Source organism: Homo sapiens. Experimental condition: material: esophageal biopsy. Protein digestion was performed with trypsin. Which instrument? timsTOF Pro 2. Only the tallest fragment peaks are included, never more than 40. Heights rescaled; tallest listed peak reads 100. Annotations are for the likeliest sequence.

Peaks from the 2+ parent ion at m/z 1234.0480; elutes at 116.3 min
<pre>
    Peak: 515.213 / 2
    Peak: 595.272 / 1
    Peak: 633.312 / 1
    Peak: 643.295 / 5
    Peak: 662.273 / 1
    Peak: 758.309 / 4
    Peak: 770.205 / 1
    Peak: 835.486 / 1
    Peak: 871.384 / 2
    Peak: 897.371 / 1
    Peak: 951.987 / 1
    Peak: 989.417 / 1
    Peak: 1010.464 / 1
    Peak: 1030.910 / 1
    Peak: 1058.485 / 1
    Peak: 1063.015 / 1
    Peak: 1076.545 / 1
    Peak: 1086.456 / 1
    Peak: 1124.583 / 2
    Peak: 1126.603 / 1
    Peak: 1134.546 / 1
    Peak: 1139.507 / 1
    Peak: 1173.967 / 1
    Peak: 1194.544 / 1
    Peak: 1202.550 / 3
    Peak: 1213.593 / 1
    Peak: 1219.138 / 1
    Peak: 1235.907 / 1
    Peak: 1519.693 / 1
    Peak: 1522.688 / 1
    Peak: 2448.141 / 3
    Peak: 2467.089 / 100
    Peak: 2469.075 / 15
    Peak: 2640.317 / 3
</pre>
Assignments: {"y5": 643.295, "y6 +D": 758.309, "y7 +L": 871.384, "b5": 515.213, "b6 +F": 662.273, "precursor": 2467.089}
Sequence: SPSQDFSFIEDTEILDSAM[Oxidation]YR (prob. 90%)
PTMs: oxidation on M19
Formula: C107H159N25O40S
Calculated monoisotopic mass: 2466.0897 Da
Mass error: -3.3 ppm
Backbone bonds with an ion: 5 of 20
Protein: 182 kDa tankyrase-1-binding protein (TNKS1BP1, Q9C0C2)
Position in protein: 1552-1572
Species: Homo sapiens
Measured neutral mass: 2466.081 Da